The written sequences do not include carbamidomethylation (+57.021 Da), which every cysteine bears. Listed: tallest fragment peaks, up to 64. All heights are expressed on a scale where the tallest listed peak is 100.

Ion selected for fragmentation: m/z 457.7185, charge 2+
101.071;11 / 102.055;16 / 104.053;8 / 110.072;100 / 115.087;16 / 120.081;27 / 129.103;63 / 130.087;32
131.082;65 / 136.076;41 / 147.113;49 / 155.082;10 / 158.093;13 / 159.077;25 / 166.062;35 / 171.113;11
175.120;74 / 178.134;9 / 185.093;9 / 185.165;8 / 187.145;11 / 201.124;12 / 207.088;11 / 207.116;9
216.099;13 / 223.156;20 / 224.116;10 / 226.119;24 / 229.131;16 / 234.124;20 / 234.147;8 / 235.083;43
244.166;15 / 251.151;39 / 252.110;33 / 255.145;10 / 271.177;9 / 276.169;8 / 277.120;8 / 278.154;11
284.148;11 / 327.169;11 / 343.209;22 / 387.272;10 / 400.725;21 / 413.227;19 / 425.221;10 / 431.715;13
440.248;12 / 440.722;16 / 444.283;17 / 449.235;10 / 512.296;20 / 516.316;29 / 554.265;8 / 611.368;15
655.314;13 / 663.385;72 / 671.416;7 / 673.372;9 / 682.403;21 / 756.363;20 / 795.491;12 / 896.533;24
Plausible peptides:
1. SATTEFMK, probability 0.99
Monoisotopic mass: 913.4215 Da
Intensity explained: 25%
Bond coverage: 6 of 7
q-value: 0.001
Neutral mass: 913.422 Da
Order taken from the database: S1-A2
Peak annotations:
131.082,a2
129.103,y1-18
147.113,y1
130.087,y1-17
120.081,immonium F
159.077,b2
756.363,y6
102.055,immonium E
655.314,y5
278.154,y2
425.221,y3
104.053,immonium M
554.265,y4
Probable co-eluting peptide: LHPQTLAVVHTR (3+, m/z 457.93): y1 175.120, b2 251.151, y2 276.169, y3 413.227, y4 512.296, y5 611.368, y6 682.403, y7 795.491, y8 896.533

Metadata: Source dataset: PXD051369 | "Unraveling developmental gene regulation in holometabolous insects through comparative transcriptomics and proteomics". The sample under study is from Bombyx mori. Conditions of this sample: material: whole animal; time: pupa, day 3 post-pupation; stage: pupa. The protein sample was treated with trypsin for digestion. Mass spectrometer Orbitrap Exploris 480, fragmentation HCD.